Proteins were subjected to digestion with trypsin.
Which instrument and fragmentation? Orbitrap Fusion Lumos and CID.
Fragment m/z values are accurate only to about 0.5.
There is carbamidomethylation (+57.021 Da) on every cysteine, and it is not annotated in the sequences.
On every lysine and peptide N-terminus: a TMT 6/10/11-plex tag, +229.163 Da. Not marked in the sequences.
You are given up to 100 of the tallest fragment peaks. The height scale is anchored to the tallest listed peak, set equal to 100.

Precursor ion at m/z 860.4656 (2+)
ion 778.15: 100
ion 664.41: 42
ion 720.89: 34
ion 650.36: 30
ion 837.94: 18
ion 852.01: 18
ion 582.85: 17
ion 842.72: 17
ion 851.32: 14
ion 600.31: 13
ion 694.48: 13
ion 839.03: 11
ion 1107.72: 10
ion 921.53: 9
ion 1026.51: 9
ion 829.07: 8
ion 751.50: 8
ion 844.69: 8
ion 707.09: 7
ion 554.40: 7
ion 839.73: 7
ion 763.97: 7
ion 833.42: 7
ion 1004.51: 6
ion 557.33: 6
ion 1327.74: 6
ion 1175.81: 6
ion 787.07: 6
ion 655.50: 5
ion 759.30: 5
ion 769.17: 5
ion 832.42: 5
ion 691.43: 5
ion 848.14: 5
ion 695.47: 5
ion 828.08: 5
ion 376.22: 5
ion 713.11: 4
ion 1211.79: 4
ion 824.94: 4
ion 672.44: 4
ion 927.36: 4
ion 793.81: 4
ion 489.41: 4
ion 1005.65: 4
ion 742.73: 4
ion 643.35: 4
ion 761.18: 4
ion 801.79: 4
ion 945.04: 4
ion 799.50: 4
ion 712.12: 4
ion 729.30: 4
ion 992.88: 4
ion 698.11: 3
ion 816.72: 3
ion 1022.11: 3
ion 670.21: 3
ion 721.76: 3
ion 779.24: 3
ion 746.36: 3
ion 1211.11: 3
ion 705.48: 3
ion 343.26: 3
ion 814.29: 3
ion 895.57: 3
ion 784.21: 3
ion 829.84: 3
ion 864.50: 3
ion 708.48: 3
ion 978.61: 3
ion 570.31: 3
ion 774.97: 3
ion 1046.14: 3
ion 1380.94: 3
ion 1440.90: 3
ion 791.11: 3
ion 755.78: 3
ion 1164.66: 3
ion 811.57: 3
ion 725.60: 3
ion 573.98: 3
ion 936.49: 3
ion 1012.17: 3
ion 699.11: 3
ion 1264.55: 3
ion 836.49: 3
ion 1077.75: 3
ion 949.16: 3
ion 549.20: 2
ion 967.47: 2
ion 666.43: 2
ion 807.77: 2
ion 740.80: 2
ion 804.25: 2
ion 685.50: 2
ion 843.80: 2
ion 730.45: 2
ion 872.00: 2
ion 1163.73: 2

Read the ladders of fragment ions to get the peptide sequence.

Precursor m/z 860.4656 at 2+ works out to 1718.917 Da neutral mass.

b series read N-terminus first; origin at a proton (1.007):
b1 343.26: +342.25 = L/I with the terminal +229.16
b3 557.33: +214.07 = perhaps D + V, or L/I + T (order unknown)
b4 694.48: +137.15 = H
b5 751.50: +57.02 = G
b6 864.50: +113.00 = L/I
b7 921.53: +57.03 = G
b8 978.61: +57.08 = G
b9 1107.72: +129.11 = E
b10 1164.66: +56.94 = G
b11 1327.74: +163.08 = Y
b12 1440.90: +113.16 = L/I
Subtract the last b ion from the whole peptide (MH+, less water): 261.01 = perhaps C(+57.02) + T, or F + N, or M(+15.99) + N (order unknown)

Partial sequence: L{214.07}HGLGGEGYL{261.01}. Mass does not tell L from I, so L stands for either.

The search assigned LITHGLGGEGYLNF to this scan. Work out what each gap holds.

- IT: calculated 214.132, observed 214.07
- NF: calculated 261.111, observed 261.01
Total: 1718.919 Da calculated, 1718.917 Da from the precursor.

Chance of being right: 99%
Peak labels:
343.26	b1
376.22	y3-NH3
557.33	b3
664.41	b11²⁺
666.43	a4
694.48	b4
695.47	b4+i
720.89	b12²⁺
751.50	b5
778.15	b13²⁺
836.49	a6
851.32	precursor-H2O²⁺
864.50	b6
921.53	b7
978.61	b8
1026.51	y10
1107.72	b9
1164.66	b10
1264.55	y12
1327.74	b11
1440.90	b12